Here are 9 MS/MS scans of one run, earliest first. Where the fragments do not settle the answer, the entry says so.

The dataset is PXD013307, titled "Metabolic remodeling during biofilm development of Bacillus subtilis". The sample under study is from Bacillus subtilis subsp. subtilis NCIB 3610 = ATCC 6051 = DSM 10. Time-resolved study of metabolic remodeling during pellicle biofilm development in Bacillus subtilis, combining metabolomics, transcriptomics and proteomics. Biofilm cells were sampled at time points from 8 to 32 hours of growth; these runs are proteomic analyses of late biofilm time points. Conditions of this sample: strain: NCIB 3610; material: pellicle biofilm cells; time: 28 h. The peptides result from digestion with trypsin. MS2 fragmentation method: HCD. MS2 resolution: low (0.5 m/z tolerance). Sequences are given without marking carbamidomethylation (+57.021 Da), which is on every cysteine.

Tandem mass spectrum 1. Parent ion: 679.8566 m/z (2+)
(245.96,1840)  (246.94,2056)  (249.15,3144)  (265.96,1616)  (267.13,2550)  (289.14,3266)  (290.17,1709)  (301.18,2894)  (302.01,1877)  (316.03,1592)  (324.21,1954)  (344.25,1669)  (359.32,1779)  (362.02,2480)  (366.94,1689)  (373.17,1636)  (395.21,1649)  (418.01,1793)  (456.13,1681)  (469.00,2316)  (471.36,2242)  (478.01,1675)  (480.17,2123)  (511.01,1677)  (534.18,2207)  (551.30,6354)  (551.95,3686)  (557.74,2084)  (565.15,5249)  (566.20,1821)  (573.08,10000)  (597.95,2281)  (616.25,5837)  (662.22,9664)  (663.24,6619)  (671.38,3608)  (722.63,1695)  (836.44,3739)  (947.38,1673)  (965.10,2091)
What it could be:
1. KEHQAAFEATVK 95%
Mods: none; Residues whose order the peaks leave open: A5-E8, A9-T10, V11-K12
What each peak is:
ion	m/z
y(2)	245.96
y(8)	836.44
y(10)^2	551.30
y(11)^2	616.25
b(3)	395.21
b(8)^2	471.36

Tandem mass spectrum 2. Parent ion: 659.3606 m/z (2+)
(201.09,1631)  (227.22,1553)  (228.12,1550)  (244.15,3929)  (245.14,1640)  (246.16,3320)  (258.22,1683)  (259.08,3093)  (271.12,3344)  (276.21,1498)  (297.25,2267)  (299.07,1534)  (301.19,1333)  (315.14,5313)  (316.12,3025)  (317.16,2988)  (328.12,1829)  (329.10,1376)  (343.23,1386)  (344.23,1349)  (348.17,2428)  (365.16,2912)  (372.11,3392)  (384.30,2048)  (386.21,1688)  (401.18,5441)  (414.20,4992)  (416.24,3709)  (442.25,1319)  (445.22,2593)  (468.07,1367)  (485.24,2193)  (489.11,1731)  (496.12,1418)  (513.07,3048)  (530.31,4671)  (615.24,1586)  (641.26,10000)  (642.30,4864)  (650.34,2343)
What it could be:
1. QATSGLTQDIRK 50%
What each peak is:
ion	m/z
y(3)	416.24
b(3)	301.19
b(5)	445.22
parent-18^2	650.34

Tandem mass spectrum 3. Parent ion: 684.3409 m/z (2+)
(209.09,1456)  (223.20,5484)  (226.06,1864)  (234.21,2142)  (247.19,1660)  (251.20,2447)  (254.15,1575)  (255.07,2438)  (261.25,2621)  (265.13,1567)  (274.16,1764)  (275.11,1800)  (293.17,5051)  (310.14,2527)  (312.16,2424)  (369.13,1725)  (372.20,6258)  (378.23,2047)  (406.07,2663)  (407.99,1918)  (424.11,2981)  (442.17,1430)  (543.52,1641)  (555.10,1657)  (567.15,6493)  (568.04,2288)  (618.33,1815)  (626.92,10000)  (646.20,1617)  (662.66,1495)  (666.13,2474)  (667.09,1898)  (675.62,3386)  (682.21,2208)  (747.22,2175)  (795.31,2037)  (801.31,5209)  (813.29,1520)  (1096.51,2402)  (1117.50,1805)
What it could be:
1. DRGMLIDATYGR 90%
Mods: none; Residues whose order the peaks leave open: G3-L5, A8-R12
What each peak is:
ion	m/z
y(5)	567.15
y(6)	682.21
y(7)	795.31
y(10)	1096.51
y(11)^2	626.92
b(7)	801.31
b(2)-18	254.15
b(2)-17	255.07
b(3)-17	312.16
b(4)-18	442.17
b(5)-18	555.10
parent-18^2	675.62
y(5) 13C	568.04

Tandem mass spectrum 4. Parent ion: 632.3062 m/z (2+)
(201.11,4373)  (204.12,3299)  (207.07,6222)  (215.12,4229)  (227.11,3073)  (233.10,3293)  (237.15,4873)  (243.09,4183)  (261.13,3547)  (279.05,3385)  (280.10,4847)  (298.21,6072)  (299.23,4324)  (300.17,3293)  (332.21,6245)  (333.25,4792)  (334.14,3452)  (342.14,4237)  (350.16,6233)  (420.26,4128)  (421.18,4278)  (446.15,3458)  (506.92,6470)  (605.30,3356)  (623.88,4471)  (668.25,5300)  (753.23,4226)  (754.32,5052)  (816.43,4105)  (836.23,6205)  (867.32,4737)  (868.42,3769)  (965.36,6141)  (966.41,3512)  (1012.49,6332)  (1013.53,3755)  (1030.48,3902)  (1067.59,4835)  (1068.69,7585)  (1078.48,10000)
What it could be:
1. SVLENWDSWK 90%
Mods: none; Residues whose order the peaks leave open: S1-D7, S8-K10
What each peak is:
ion	m/z
y(3)	420.26

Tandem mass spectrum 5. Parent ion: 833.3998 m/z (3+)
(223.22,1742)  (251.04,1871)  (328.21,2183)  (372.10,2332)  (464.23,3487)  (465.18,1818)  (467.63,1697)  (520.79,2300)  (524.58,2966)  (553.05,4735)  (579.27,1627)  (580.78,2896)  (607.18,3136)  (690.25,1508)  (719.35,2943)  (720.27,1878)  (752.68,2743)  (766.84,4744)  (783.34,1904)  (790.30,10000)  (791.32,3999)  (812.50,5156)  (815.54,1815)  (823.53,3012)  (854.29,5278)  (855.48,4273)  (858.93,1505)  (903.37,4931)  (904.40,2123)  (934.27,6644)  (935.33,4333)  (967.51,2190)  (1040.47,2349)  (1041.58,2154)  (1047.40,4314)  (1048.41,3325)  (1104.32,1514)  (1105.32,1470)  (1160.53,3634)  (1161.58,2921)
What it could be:
1. RSSFEPDDLIYAHIAGM[Oxidation]DAFAR 90%
Mods: oxidation on M17; Residues whose order the peaks leave open: R1-S2, S3-E5, P6-D8, Y11-A12, A15-M17, A19-R22
What each peak is:
ion	m/z
y(4)	464.23
y(5)	579.27
y(8)	854.29
y(9)	967.51
y(10)	1104.32
y(20)^3	752.68
b(5)	607.18
b(8)	934.27
b(8)^2	467.63
b(9)	1047.40
b(10)	1160.53
b(10)^2	580.78
b(13)^2	766.84
y(7) or y(14)^2	783.34
b(8) 13C	935.33
b(9) 13C	1048.41
b(10) 13C	1161.58

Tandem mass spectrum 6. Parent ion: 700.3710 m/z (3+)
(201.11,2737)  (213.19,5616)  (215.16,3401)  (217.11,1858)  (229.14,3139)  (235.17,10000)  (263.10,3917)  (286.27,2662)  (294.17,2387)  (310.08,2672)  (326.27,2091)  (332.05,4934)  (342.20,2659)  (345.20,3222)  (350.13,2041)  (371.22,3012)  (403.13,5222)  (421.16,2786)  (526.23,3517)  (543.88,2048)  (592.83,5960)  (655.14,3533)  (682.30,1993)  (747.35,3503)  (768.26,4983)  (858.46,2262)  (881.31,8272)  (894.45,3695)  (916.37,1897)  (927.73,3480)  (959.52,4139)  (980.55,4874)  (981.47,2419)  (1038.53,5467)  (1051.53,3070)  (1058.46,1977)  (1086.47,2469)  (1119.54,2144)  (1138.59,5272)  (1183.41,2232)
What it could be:
1. IVILDTFNPQGSHLEIM[Oxidation]R 90%
Mods: oxidation on M17; Residues whose order the peaks leave open: I1-V2, L4-N8, Q10-L14, E15-R18
What each peak is:
ion	m/z
y(9)	1086.47
y(9)^2	543.88
y(10)	1183.41
b(2)	213.19
b(3)	326.27
b(8)	916.37
b(14)^2	768.26

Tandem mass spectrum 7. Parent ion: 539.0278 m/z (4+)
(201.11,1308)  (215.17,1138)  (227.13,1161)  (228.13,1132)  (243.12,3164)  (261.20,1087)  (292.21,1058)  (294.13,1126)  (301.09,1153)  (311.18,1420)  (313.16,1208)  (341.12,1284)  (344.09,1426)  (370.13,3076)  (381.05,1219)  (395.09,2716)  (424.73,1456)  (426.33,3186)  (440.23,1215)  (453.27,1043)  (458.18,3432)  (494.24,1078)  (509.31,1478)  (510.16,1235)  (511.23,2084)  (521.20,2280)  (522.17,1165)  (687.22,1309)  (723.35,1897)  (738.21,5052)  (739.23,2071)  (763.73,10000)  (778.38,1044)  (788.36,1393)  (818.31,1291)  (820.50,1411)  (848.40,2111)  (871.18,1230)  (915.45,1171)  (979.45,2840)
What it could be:
1. DANLTIPGHLHFVPMDFTK 90%
Mods: none; Residues whose order the peaks leave open: D1-N3, L4-I6, P7-G8, H9-V13, P14-D16, F17-K19
What each peak is:
ion	m/z
y(3)	395.09
y(6)	738.21
y(6)^2	370.13
y(11)^3	458.18
y(13)^2	763.73
y(13)^3	509.31
b(3)	301.09
y(6) 13C	739.23

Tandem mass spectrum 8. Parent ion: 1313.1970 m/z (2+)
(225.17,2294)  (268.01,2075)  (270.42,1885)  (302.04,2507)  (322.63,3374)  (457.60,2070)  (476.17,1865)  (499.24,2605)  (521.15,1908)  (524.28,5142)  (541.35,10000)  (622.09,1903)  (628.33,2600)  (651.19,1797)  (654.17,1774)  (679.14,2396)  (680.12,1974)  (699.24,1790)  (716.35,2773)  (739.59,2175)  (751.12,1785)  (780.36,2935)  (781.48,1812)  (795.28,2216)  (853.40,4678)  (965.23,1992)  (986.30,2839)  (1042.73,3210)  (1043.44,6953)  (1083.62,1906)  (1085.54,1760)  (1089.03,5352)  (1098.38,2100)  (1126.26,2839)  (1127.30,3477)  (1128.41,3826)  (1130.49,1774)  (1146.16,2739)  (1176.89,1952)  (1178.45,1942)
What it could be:
1. RLWFLHCLEGPSPTYNIPVAVR 90%
Mods: only the fixed ones; Residues whose order the peaks leave open: R1-L2, F4-L5, C7-N16, P18-R22
What each peak is:
ion	m/z
y(5)	541.35
y(6)	654.17
y(19)^2	1085.54
y(20)^2	1178.45
b(5)	716.35
b(6)	853.40
b(17)^2	1043.44
y(5)-17	524.28
b(5)-17	699.24

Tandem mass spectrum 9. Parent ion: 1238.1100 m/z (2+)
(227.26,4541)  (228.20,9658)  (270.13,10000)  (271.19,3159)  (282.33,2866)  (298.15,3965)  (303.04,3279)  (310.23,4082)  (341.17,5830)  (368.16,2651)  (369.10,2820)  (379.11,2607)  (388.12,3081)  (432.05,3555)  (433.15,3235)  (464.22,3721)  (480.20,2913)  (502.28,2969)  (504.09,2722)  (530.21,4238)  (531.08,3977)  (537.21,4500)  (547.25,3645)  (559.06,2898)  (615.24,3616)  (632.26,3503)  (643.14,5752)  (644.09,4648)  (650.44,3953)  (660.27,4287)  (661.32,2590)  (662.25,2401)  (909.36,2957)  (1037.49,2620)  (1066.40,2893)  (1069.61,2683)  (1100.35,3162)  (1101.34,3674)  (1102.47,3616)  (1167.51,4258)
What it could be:
1. GVLLNYPEAAAYITCFIM[Oxidation]EGAR 60%
What each peak is:
ion	m/z
y(3)	303.04
y(4)	432.05
y(9)	1100.35
b(3)	270.13
b(6)	660.27
b(5)-17	480.20
a(6)	632.26